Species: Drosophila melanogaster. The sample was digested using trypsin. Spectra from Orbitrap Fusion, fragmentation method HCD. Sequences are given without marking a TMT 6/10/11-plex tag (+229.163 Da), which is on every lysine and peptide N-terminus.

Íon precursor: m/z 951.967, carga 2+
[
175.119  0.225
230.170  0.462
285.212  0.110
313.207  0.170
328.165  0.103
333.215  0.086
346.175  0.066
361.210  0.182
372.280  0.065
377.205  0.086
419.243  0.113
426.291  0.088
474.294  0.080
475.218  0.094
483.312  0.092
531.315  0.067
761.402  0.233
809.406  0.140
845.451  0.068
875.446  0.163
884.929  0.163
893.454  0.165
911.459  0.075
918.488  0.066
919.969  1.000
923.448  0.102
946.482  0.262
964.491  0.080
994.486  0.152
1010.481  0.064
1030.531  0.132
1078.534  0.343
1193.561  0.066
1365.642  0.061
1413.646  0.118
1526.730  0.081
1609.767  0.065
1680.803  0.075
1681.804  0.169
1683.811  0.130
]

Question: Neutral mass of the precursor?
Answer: It is 1901.919 Da, since (m/z − 1.00728) × 2 gives that value.

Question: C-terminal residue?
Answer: Arginine (R)

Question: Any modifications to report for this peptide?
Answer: Yes. Modification list: oxidation on M1.

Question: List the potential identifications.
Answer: M[Oxidation]LGYDNAPFTELMR (confidence 0.99)

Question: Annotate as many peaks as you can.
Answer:
mz,ion
175.119,y1
230.170,tag ion
328.165,internal PFT-18
346.175,internal PFT
377.205,b1
419.243,y3
426.291,b2-64
475.218,internal PFTE
483.312,b3-64
761.402,b5-64
875.446,y7-18
893.454,y7
919.969,prec-64(2+)
946.482,y8-18
964.491,y8
1010.481,b7
1078.534,y9
1193.561,y10
1413.646,y12
1526.730,y13

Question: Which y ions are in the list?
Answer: y1, y3, y7, y8, y9, y10, y12 and y13.

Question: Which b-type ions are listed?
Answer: b1 and b7.

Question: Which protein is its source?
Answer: Probable citrate synthase, mitochondrial (Cs1, Q9W401), residues 244 to 257; it is shared, with other genes numbering 1.

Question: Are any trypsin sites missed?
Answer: There are none.